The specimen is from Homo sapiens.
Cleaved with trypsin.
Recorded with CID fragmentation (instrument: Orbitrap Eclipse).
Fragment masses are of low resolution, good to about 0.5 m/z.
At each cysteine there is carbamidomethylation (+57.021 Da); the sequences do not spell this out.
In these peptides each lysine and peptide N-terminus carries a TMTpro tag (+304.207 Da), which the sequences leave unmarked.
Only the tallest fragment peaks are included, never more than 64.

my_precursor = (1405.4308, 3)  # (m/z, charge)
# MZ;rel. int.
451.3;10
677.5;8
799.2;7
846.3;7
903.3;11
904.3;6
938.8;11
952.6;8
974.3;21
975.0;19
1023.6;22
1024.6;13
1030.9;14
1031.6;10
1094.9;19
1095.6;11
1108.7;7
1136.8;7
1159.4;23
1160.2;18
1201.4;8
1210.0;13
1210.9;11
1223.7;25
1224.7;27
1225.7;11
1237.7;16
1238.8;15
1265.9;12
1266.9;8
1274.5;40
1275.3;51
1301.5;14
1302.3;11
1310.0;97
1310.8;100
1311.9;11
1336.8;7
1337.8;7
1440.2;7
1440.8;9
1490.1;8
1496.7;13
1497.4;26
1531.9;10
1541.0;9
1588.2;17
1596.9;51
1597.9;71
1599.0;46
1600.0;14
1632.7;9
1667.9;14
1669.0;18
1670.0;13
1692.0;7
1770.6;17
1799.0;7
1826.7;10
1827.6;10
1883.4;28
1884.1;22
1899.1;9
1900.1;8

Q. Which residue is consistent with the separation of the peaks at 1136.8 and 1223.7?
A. Gap 86.9: serine (S), residue mass 87.0.

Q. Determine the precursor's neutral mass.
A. Using (m/z − 1.00728) × 3, the mass is 4213.271 Da.

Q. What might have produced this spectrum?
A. EEIKEPENINAALQETEAPYISIACDLIK (high, 99%)

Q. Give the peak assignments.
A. y1 at 451.3, y3 at 677.5, y5 at 952.6, y6 at 1023.6, y7 at 1136.8, y8 at 1223.7, y9 at 1336.8, y11 at 1596.9, y11^2+ at 799.2, y12 at 1667.9, y23^2+ at 1440.8, y27^2+ at 1826.7, b4 at 1108.7, b5 at 1237.7, b9^2+ at 846.3, b10^2+ at 903.3, b11^2+ at 938.8, b12^2+ at 974.3, b13^2+ at 1030.9, b14^2+ at 1094.9, b15^2+ at 1159.4, b16^2+ at 1210.0, b17^2+ at 1274.5, b18^2+ at 1310.0, b21^2+ at 1496.7, y6 13C at 1024.6, b5 13C at 1238.8, y12 13C at 1669.0

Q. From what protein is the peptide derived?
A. Reticulon-4 (RTN4, Q9NQC3), residues 675 to 703.

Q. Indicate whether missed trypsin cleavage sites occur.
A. The peptide has 1, after K4.

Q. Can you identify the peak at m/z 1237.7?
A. The peak at m/z 1237.7 is the ion b5, which here means the first 5 residues (EEIKE), charge 1+.